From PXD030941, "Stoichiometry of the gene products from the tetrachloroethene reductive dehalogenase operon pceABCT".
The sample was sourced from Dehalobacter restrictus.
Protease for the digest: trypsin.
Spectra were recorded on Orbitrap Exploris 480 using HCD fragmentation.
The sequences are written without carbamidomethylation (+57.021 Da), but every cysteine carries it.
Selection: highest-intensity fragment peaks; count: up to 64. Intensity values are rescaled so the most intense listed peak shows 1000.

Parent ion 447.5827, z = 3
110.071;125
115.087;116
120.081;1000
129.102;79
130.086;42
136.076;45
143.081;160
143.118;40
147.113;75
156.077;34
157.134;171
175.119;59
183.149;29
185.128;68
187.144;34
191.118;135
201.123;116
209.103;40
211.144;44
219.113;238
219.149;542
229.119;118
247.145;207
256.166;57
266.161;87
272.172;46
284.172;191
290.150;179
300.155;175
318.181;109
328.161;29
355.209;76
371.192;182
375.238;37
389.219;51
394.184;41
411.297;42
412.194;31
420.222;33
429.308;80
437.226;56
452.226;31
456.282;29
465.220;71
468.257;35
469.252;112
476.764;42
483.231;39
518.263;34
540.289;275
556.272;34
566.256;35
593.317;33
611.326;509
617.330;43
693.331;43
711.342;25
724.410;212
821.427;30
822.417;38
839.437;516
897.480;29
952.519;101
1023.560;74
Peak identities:
ion	m/z
imm(H)	110.071
internal AA-CO	115.087
imm(F)	120.081
y1-H2O	129.102
y1-NH3	130.086
internal AA	143.081
y1	147.113
internal AI-CO	157.134
internal AI	185.128
internal FA-CO	191.118
internal ID-CO	201.123
internal AH	209.103
internal FA	219.113
a2	219.149
internal ID	229.119
b2	247.145
internal AAI	256.166
y2-H2O	266.161
y2	284.172
internal FAA	290.150
internal AID	300.155
b3	318.181
internal AANA	328.161
y3	355.209
internal AAID	371.192
b4	389.219
internal ANAH	394.184
y8^2+	420.222
y4-NH3	452.226
y4	469.252
y9^2+	476.764
y5	540.289
y6	611.326
b6	617.330
y7	724.410
y8-H2O	821.427
y8-NH3	822.417
y8	839.437
y9	952.519
y10	1023.560
Top candidate: VFAAIDIAANAHK
How sure: confident
Chemical formula: C61H97N17O17
Calculated monoisotopic mass: 1339.7248 Da
Error: +1.1 ppm
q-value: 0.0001
From protein: HD domain-containing protein (GQ588_09300, A0A857DKA4)
Residues: 4-16
Organism: Dehalobacter restrictus
Neutral mass: 1339.726 Da